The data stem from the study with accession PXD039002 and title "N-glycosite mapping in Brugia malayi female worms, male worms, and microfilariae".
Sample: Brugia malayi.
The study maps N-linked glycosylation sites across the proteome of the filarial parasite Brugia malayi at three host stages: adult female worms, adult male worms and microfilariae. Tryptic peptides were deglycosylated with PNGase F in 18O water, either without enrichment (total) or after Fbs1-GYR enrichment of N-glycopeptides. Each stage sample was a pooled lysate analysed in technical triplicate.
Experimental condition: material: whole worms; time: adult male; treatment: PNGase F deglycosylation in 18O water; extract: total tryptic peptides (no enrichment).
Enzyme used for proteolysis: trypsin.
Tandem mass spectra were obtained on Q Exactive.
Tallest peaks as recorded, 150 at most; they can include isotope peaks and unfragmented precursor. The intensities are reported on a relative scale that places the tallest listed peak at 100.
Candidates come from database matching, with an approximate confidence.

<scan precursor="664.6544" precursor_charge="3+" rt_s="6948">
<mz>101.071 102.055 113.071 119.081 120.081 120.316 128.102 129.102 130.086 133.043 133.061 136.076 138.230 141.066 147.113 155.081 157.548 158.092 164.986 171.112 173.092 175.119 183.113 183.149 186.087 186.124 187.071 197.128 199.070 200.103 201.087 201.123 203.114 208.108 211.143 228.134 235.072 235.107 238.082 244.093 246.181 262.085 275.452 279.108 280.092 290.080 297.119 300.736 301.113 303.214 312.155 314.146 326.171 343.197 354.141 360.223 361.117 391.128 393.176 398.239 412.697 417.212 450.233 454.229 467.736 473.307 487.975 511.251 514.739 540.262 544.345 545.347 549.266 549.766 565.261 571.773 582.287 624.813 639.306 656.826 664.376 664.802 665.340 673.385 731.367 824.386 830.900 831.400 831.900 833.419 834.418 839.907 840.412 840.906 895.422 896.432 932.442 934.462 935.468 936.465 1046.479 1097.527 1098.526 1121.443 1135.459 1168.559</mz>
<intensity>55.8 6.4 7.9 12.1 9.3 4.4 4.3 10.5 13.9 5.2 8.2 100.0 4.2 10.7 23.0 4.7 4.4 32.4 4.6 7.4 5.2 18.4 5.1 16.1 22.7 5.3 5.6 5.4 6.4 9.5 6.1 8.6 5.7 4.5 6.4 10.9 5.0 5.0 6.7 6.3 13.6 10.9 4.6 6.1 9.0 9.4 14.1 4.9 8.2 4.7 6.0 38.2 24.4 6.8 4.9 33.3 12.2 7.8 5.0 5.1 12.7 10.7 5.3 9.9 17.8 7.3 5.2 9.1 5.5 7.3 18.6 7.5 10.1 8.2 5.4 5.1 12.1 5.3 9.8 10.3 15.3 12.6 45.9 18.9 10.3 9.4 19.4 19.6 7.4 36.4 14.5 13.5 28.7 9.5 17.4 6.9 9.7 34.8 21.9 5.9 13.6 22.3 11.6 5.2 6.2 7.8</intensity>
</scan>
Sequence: NAQPLDQGAYTC[Carbamidomethyl]EAINVK (99%)
Formula: C84H134N24O30S | Share of listed intensity explained: 69% | Bonds covered: 13 of 17 | From protein: UNC-52/Perlecan, putative (Bm8494, A0A4E9FES7) | Position in protein: 337-354 | Species: Brugia malayi | Stretches of unproven order: N1-A2, P4-D6, Q7-G8
Ions assigned: 147.113: y(1)+; 246.181: y(2)+; 360.223: y(3)+; 473.307: y(4)+; 544.345: y(5)+; 673.385: y(6)+; 833.419: y(7)+; 417.212: y(7)++; 934.462: y(8)+; 467.736: y(8)++; 1097.527: y(9)+; 549.266: y(9)++; 1168.559: y(10)+; 839.907: y(15)++; 186.087: b(2)+; 314.146: b(3)+; 639.306: b(6)+; 824.386: b(8)+; 895.422: b(9)+; 129.102: y(1)-H2O+; 130.086: y(1)-NH3+; 343.197: y(3)-NH3+; 540.262: y(9)-H2O++; 830.900: y(15)-H2O++; 297.119: b(3)-NH3+; 158.092: a(2)+; 173.092: int. EA-CO; 183.149: int. PL-CO; 200.103: int. AQ; 201.087: int. EA; 211.143: int. PL; 228.134: int. IN; 235.107: int. AY; 244.093: int. DQ; 262.085: int. TC[Carbamidomethyl]; 290.080: int. C[Carbamidomethyl]E; 301.113: int. DQG; 326.171: int. PLD; 361.117: int. C[Carbamidomethyl]EA; 391.128: int. TC[Carbamidomethyl]E; 393.176: int. GAYT; 398.239: int. AINV; 454.229: int. QPLD; 511.251: int. PLDQG; 582.287: int. PLDQGA; 101.071: Q immonium; 102.055: E immonium; 133.043: C(cam) immonium; 136.076: Y immonium; 545.347: y(5)+ isotope; 549.766: y(9)++ isotope; 831.400: y(15)-H2O++ isotope; 831.900: y(15)-H2O++ 2nd isotope; 834.418: y(7)+ isotope; 896.432: b(9)+ isotope; 935.468: y(8)+ isotope; 936.465: y(8)+ 2nd isotope; 1098.526: y(9)+ isotope